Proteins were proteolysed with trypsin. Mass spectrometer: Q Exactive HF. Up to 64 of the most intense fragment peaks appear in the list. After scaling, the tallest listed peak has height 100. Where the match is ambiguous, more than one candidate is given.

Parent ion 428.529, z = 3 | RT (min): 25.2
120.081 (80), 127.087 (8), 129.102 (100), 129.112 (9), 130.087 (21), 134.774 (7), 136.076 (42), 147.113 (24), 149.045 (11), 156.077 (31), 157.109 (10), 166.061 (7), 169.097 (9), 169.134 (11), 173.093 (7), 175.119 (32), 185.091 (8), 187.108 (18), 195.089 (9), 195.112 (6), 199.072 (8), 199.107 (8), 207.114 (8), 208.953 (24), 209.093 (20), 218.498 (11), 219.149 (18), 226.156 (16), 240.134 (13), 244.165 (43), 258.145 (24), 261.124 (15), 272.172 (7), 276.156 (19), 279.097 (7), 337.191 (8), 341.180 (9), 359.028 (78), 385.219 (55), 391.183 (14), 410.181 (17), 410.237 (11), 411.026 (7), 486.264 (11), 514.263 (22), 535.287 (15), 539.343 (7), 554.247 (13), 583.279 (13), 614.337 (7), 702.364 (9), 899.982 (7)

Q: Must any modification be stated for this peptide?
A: None.

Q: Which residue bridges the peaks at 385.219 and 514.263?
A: Subtraction gives 129.044, which matches the residue mass of glutamate (E) (129.043).

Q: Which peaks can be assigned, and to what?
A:
147.11	y1
276.16	y2
391.18	y3
554.25	y4
385.22	b3
514.26	b4
129.10	y1-H2O
130.09	y1-NH3
258.15	y2-H2O
127.09	b2-NH3^2
583.28	b5-H2O
129.11	a1
136.08	imm Y

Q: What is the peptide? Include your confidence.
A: RLDESEYDEK, almost certain

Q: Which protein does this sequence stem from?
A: Conidial surface nicotinamide adenine dinucleotide glycohydrolase nadA (nadA, Q4WL81, Aspergillus fumigatus), residues 212 to 221.

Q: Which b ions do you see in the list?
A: b3 and b4.

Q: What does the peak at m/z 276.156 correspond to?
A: The peak at m/z 276.156 is the ion y2, which here means the last 2 residues (EK), charge 1+.

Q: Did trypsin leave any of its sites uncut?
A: 1 missed: after R1.